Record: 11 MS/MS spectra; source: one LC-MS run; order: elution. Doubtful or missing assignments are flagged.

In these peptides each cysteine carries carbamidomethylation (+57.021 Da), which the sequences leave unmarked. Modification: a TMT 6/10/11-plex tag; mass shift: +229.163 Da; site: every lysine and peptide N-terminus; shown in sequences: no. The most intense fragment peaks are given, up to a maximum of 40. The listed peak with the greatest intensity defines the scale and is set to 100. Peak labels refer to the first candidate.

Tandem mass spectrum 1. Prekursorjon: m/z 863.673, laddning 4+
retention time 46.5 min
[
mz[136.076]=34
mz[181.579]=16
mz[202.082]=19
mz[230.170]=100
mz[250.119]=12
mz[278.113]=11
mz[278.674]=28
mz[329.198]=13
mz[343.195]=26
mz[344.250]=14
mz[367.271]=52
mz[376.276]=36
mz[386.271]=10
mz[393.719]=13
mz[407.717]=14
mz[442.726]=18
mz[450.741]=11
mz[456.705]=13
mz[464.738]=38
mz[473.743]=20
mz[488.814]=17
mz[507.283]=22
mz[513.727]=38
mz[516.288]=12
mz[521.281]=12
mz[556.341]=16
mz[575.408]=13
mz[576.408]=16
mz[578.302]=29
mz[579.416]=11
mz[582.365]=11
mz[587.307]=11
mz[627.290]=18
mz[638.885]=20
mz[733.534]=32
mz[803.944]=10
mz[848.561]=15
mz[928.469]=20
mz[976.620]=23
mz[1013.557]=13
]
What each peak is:
m/z 376.276: y1 +K
m/z 136.076: Imm-Y
m/z 230.170: intact tag
Suggested sequence: DYSEYNKGDHFNYHNYINNNNK with an M+1 precursor
Est. probability: 45%
Runners-up: NINNNTICMNENNM[Oxidation]FYKEPYPK (prob. 5%); NINNNTICM[Oxidation]NENNMFYKEPYPK (prob. 5%)

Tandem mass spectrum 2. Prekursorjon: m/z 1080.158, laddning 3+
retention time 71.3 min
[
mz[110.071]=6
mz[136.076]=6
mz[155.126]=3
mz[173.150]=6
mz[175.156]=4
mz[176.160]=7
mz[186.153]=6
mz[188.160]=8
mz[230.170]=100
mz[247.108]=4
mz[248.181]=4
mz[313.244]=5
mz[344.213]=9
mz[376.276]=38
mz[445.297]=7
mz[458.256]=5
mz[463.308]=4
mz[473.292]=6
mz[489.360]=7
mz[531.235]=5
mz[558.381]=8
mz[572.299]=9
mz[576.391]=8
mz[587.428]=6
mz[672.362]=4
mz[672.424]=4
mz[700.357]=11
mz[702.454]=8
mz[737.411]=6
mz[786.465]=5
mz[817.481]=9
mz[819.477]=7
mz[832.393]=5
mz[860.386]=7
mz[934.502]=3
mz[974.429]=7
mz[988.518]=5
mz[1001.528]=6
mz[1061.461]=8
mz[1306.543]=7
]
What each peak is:
m/z 376.276: y1 +K
m/z 489.360: y2 +I
m/z 576.391: y3 +S
m/z 819.477: y5 +NE
m/z 934.502: y6 +D
m/z 587.428: b1 +K
m/z 702.454: b2 +D
m/z 817.481: b3 +D
m/z 558.381: y3-H2O
m/z 344.213: y4-H2O 2+
m/z 1001.528: b5-H3PO4
m/z 737.411: b7-H3PO4 2+
m/z 230.170: intact tag
Suggested sequence: KDDS[Phospho]DKDGS[Phospho]IS[Phospho]NDDNESIK
Est. probability: 95%
Runners-up: n/a
Modifications: phosphorylation on S4, phosphorylation on S9 and phosphorylation on S11; Stretches of unproven order: S4-D13, N15-E16

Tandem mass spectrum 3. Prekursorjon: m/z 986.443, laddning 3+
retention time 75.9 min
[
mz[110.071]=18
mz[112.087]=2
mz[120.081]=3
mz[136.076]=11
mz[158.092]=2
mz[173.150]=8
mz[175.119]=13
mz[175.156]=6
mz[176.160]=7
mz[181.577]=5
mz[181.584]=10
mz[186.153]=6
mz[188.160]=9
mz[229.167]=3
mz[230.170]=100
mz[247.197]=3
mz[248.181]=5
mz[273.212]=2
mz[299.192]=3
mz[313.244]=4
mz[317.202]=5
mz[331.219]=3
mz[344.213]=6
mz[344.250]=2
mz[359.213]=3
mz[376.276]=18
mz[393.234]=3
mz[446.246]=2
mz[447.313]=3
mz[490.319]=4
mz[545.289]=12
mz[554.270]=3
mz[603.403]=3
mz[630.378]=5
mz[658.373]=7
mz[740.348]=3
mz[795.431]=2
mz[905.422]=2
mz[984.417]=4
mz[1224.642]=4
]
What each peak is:
m/z 376.276: y1 +K
m/z 490.319: y2 +N
m/z 603.403: y3 +L
m/z 344.213: b1 +N
m/z 545.289: b3 +SN
m/z 658.373: b4 +I
m/z 795.431: b5 +H
m/z 630.378: a4
m/z 110.071: Imm-H
m/z 136.076: Imm-Y
m/z 230.170: intact tag
Suggested sequence: NSNIHT[Phospho]NQSYTADSIS[Phospho]DDLNK with an M+2 precursor
Est. probability: 10%
Runners-up: NSNIHTNQSYTADS[Phospho]IS[Phospho]DDLNK with an M+2 precursor (prob. 10%); NSNIHT[Phospho]NQSYTADS[Phospho]ISDDLNK with an M+2 precursor (prob. 10%); NSNIHT[Phospho]NQS[Phospho]YTADSISDDLNK with an M+2 precursor (prob. 5%)
Positional isomers that this scan does not fully resolve.

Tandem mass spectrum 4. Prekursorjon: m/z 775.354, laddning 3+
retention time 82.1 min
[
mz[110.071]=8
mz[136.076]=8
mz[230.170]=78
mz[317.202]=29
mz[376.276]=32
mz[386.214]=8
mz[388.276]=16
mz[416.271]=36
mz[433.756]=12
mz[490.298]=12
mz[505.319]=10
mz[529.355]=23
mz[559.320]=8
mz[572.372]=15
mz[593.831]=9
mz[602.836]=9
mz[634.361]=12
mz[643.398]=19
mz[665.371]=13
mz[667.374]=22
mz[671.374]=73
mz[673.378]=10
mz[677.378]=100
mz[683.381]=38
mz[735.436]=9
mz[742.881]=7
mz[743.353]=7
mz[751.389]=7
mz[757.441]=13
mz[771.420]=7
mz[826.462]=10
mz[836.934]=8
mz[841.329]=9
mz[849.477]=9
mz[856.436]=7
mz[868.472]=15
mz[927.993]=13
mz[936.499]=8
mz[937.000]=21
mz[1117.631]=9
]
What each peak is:
m/z 376.276: y1 +K
m/z 433.756: y5 2+
m/z 490.298: y6 2+ +I
m/z 841.329: y11 2+
m/z 317.202: b1 +S
m/z 416.271: b2 +V
m/z 529.355: b3 +I
m/z 643.398: b4 +N
m/z 757.441: b5 +N
m/z 572.372: y3-NH3
m/z 735.436: y4-NH3
m/z 849.477: y5-NH3
m/z 826.462: b6-H3PO4
m/z 388.276: a2
m/z 136.076: Imm-Y
m/z 230.170: intact tag
Suggested sequence: SVINNS[Phospho]S[Phospho]SS[Phospho]INYGRK
Est. probability: 30%
Runners-up: SVINNS[Phospho]SS[Phospho]S[Phospho]INYGRK (prob. 25%); SVINNS[Phospho]S[Phospho]S[Phospho]SINYGRK (prob. 25%); SVINNSS[Phospho]S[Phospho]S[Phospho]INYGRK (prob. 20%)
Positional isomers that this scan does not fully resolve.

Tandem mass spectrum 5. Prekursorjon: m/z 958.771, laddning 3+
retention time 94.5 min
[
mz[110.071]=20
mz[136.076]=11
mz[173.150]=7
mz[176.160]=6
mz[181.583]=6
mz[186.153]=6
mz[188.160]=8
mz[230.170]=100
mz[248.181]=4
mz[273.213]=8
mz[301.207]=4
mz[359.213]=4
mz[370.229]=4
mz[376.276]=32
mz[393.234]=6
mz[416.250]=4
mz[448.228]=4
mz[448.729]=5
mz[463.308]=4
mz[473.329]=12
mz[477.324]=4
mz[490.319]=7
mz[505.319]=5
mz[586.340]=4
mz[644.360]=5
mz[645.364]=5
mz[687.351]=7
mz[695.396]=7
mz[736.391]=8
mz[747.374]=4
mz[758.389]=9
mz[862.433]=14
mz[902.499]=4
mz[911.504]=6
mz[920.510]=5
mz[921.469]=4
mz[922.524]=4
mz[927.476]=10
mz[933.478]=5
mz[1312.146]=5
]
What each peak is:
m/z 376.276: y1 +K
m/z 490.319: y2 +N
m/z 136.076: Imm-Y
m/z 230.170: intact tag
Suggested sequence: NVNLFDNIY[Phospho]ILCS[Phospho]S[Phospho]YVNK
Est. probability: 20%
Runners-up: NVNLFDNIY[Phospho]ILCSS[Phospho]Y[Phospho]VNK (prob. 10%); NVNLFDNIY[Phospho]ILCS[Phospho]SY[Phospho]VNK (prob. 10%); NVNLFDNIYILCS[Phospho]S[Phospho]Y[Phospho]VNK (prob. 5%)
Positional isomers that this scan does not fully resolve.

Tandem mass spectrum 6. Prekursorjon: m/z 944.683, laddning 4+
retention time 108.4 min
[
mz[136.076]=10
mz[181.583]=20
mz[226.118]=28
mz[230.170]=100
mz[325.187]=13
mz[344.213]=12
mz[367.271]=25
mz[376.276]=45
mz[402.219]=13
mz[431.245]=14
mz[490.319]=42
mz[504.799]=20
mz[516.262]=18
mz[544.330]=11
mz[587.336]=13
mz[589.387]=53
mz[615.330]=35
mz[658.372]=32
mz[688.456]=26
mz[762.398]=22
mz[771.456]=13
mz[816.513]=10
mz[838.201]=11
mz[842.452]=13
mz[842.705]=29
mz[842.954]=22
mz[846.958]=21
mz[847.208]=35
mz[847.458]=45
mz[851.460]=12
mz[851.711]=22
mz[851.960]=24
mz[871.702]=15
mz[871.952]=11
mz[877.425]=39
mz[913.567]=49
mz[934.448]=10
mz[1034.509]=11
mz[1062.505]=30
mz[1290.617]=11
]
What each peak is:
m/z 376.276: y1 +K
m/z 367.271: y2 2+ +K
m/z 504.799: y4 2+ +CD
m/z 1290.617: y6 +S[Phospho]D
m/z 344.213: b1 +N
m/z 431.245: b2 +S
m/z 544.330: b3 +L
m/z 658.372: b4 +N
m/z 771.456: b5 +L
m/z 230.170: intact tag
Suggested sequence: NSLNLANS[Phospho]QSS[Phospho]LKDDLS[Phospho]S[Phospho]DCDKK
Est. probability: 25%
Runners-up: NSLNLANS[Phospho]QS[Phospho]SLKDDLS[Phospho]S[Phospho]DCDKK (prob. 25%); NSLNLANS[Phospho]QS[Phospho]S[Phospho]LKDDLSS[Phospho]DCDKK (prob. 20%); NSLNLANSQS[Phospho]S[Phospho]LKDDLS[Phospho]S[Phospho]DCDKK (prob. 10%)
Positional isomers that this scan does not fully resolve.

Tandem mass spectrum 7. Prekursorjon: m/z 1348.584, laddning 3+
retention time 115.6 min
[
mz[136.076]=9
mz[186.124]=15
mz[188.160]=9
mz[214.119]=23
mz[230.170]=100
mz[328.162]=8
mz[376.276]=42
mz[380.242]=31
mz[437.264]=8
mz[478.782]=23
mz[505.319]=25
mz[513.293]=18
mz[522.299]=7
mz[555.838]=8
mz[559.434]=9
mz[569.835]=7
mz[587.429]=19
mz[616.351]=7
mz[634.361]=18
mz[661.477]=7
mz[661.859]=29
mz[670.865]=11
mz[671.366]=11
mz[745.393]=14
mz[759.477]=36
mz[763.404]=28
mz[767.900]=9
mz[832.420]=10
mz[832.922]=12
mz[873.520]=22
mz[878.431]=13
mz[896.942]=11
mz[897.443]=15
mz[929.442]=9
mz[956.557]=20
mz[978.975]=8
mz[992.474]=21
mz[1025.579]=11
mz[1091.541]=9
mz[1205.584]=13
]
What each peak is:
m/z 376.276: y1 +K
m/z 505.319: y2 +E
m/z 634.361: y3 +E
m/z 763.404: y4 +E
m/z 878.431: y5 +D
m/z 992.474: y6 +N
m/z 1091.541: y7 +V
m/z 1205.584: y8 +N
m/z 587.429: b1 +K
m/z 759.477: b3 +GD
m/z 380.242: b3 2+
m/z 873.520: b4 +N
m/z 437.264: b4 2+
m/z 616.351: y3-H2O
m/z 745.393: y4-H2O
m/z 956.557: b5-H3PO4
m/z 478.782: b5-H3PO4 2+
m/z 522.299: b6-H3PO4 2+
m/z 559.434: a1
m/z 186.124: internal-VN-CO
m/z 214.119: internal-VN
m/z 328.162: internal-NVN
m/z 136.076: Imm-Y
m/z 230.170: intact tag
Suggested sequence: KGDNT[Phospho]SLS[Phospho]DM[Oxidation]EEEY[Phospho]VNVNVNVNDEEEK
Est. probability: 70%
Runners-up: KGDNT[Phospho]S[Phospho]LS[Phospho]DM[Oxidation]EEEYVNVNVNVNDEEEK (prob. 15%); KGDNTS[Phospho]LS[Phospho]DM[Oxidation]EEEY[Phospho]VNVNVNVNDEEEK (prob. 5%)
Positional isomers that this scan does not fully resolve.

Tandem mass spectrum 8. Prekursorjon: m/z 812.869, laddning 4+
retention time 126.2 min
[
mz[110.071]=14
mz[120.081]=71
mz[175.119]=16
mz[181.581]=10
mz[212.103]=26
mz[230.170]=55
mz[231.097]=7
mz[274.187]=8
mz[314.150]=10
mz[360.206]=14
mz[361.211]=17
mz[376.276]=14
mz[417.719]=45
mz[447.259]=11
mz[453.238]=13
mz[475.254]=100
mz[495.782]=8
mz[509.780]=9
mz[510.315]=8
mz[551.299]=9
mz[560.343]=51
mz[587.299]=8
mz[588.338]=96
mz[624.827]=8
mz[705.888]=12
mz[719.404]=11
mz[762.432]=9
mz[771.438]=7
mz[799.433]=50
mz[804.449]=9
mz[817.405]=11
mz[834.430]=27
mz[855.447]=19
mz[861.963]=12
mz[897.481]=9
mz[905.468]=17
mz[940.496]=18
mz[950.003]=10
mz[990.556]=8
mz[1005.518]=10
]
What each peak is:
m/z 175.119: y1 +R
m/z 274.187: y2 +V
m/z 510.315: y4 +HV
m/z 361.211: b1 +M
m/z 475.254: b2 +N
m/z 588.338: b3 +I
m/z 799.433: b5 +PN
m/z 855.447: y7-H3PO4
m/z 771.438: y11-H3PO4 2+
m/z 447.259: a2
m/z 560.343: a3
m/z 212.103: internal-PN
m/z 110.071: Imm-H
m/z 120.081: Imm-F
m/z 230.170: intact tag
Suggested sequence: MNIPNFES[Phospho]ADT[Phospho]LKTDES[Phospho]FHVVR
Est. probability: 60%
Runners-up: MNIPNFES[Phospho]ADTLKT[Phospho]DES[Phospho]FHVVR (prob. 15%); MNIPNFESADT[Phospho]LKT[Phospho]DES[Phospho]FHVVR (prob. 10%)
Positional isomers that this scan does not fully resolve.

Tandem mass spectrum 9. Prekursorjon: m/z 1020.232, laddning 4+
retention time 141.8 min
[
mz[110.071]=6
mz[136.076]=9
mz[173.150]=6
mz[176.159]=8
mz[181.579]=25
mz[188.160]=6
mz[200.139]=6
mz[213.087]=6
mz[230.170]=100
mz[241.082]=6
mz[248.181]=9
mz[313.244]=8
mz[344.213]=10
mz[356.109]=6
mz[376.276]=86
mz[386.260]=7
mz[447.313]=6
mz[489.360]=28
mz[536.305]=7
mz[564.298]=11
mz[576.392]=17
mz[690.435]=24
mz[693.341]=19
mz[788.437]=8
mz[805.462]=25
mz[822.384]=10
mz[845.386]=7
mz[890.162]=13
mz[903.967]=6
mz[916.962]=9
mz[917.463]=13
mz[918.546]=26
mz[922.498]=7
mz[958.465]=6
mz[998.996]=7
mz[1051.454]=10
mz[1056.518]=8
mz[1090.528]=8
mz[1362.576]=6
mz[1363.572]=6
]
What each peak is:
m/z 376.276: y1 +K
m/z 489.360: y2 +L
m/z 576.392: y3 +S
m/z 690.435: y4 +N
m/z 805.462: y5 +D
m/z 918.546: y6 +L
m/z 344.213: b1 +N
m/z 564.298: b3 +GY
m/z 693.341: b4 +E
m/z 822.384: b5 +E
m/z 1051.454: b7 +ND
m/z 788.437: y5-NH3
m/z 1362.576: b10-H3PO4
m/z 916.962: b12-H3PO4 2+
m/z 536.305: a3
m/z 136.076: Imm-Y
m/z 230.170: intact tag
m/z 917.463: b12-H3PO4 2+ isotope
m/z 1363.572: b10-H3PO4 isotope
Suggested sequence: NGYEENDNNT[Phospho]LKYNS[Phospho]IEEDANILDNSLK with an M+1 precursor
Est. probability: 55%
Runners-up: NGYEENDNNT[Phospho]LKY[Phospho]NSIEEDANILDNSLK with an M+1 precursor (prob. 30%)
Positional isomers that this scan does not fully resolve.

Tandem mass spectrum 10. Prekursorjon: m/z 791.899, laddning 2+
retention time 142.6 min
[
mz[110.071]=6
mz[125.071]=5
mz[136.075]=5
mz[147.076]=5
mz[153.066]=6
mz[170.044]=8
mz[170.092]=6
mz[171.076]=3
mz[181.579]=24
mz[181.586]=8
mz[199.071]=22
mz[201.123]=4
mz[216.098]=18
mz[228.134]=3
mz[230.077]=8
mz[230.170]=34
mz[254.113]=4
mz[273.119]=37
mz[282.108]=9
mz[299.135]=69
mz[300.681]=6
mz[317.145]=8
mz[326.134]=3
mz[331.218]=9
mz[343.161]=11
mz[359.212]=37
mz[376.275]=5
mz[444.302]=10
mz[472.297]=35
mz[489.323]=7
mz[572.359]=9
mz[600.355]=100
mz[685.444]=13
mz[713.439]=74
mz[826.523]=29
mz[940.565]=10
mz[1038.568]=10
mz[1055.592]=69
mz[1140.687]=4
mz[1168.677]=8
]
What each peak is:
m/z 147.076: y1 +Q
m/z 359.212: b1 +E
m/z 472.297: b2 +I
m/z 600.355: b3 +Q
m/z 713.439: b4 +I
m/z 826.523: b5 +L
m/z 940.565: b6 +N
m/z 1055.592: b7 +D
m/z 1168.677: b8 +L
m/z 216.098: y2-H3PO4
m/z 317.145: y3-H3PO4
m/z 1038.568: b7-NH3
m/z 331.218: a1
m/z 444.302: a2
m/z 572.359: a3
m/z 685.444: a4
m/z 1140.687: a8
m/z 228.134: internal-LN
m/z 230.077: internal-ND
m/z 343.161: internal-LND
m/z 230.170: intact tag
Suggested sequence: EIQILNDLTS[Phospho]Q
Est. probability: 85%
Runners-up: EIQILNDLT[Phospho]SQ (prob. 10%)
Positional isomers that this scan does not fully resolve.
Modifications: phosphorylation on S10; Stretches of unproven order: T9-S10

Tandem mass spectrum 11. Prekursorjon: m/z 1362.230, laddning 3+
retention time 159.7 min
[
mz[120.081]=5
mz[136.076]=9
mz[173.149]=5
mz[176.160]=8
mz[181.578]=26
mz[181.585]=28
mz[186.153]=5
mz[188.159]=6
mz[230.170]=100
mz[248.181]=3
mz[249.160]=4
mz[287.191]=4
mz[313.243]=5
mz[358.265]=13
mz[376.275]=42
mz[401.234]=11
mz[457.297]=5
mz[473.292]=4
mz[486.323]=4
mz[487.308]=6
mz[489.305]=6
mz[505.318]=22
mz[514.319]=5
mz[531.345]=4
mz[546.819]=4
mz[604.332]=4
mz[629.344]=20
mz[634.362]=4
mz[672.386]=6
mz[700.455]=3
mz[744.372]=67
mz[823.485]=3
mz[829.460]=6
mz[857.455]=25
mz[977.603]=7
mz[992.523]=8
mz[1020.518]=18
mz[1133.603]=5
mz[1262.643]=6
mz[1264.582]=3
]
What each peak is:
m/z 376.275: y1 +K
m/z 505.318: y2 +E
m/z 977.603: y4 +KD
m/z 489.305: y4 2+
m/z 546.819: y5 2+ +D
m/z 604.332: y6 2+ +D
m/z 287.191: b1 +G
m/z 401.234: b2 +N
m/z 514.319: b3 +L
m/z 629.344: b4 +D
m/z 744.372: b5 +D
m/z 857.455: b6 +I
m/z 1020.518: b7 +Y
m/z 1133.603: b8 +L
m/z 1262.643: b9 +E
m/z 358.265: y1-H2O
m/z 487.308: y2-H2O
m/z 486.323: a3
m/z 829.460: a6
m/z 992.523: a7
m/z 473.292: internal-DK
m/z 136.076: Imm-Y
m/z 230.170: intact tag
Suggested sequence: GNLDDIYLEES[Phospho]DM[Oxidation]S[Phospho]S[Phospho]TIS[Phospho]INDDDKDEK
Est. probability: 30%
Runners-up: GNLDDIYLEES[Phospho]DM[Oxidation]SS[Phospho]T[Phospho]IS[Phospho]INDDDKDEK (prob. 20%); GNLDDIYLEES[Phospho]DM[Oxidation]S[Phospho]ST[Phospho]IS[Phospho]INDDDKDEK (prob. 20%); GNLDDIYLEES[Phospho]DM[Oxidation]S[Phospho]S[Phospho]T[Phospho]ISINDDDKDEK (prob. 15%)
Positional isomers that this scan does not fully resolve.

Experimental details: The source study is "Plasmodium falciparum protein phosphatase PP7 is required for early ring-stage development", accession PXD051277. The sample was taken from Plasmodium falciparum 3D7. The digesting enzyme was trypsin. Instrument: Orbitrap Eclipse; fragmentation: HCD.